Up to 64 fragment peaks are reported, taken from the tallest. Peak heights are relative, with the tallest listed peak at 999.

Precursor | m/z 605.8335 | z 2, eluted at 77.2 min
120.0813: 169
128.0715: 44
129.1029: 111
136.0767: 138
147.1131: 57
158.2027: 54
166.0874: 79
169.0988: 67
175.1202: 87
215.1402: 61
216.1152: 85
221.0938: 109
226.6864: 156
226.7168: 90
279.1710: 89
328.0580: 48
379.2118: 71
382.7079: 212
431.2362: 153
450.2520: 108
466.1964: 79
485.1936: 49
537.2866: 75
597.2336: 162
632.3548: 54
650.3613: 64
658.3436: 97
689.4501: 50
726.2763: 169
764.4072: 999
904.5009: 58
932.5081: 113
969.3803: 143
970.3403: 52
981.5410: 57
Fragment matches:
166.0874 y1 +F
279.1710 y2 +L
379.2118 b4
450.2520 b5 +A
537.2866 b6 +S
650.3613 b7 +L
764.4072 b8 +N
382.7079 b8(2+)
431.2362 b9(2+) +P
932.5081 b10 +A
632.3548 b7-H2O
904.5009 a10
169.0988 int. PA
120.0813 imm(F)
Peptide matches:
1) VAAHASLNPALF, probability 0.99
Calculated mass: 1209.6506 Da
Error: +1.5 ppm
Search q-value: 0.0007
Source protein: Bromodomain adjacent to zinc finger domain protein 2A (BAZ2A, Q9UIF9)
Species: Homo sapiens
Observed mass: 1209.652 Da
Termini: one end was not made by the enzyme
Residues whose order the peaks leave open: V1-H4

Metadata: Organism: Homo sapiens. The study asks how G-quadruplex structures in core promoter DNA influence transcription by identifying nuclear proteins that bind a biotin-labeled G4-forming core promoter DNA. Pull-downs with HEK293T nuclear extract were done with or without the G4-stabilizing ligand TMPyP4 (20 µM). Recorded for this sample: strain: HEK293T; material: nuclear extract; extract: pull-down with biotinylated G4-containing core promoter DNA; treatment: vehicle (DMSO). Proteins were subjected to digestion with trypsin. The spectra come from Orbitrap Exploris 480, and fragmentation was by HCD.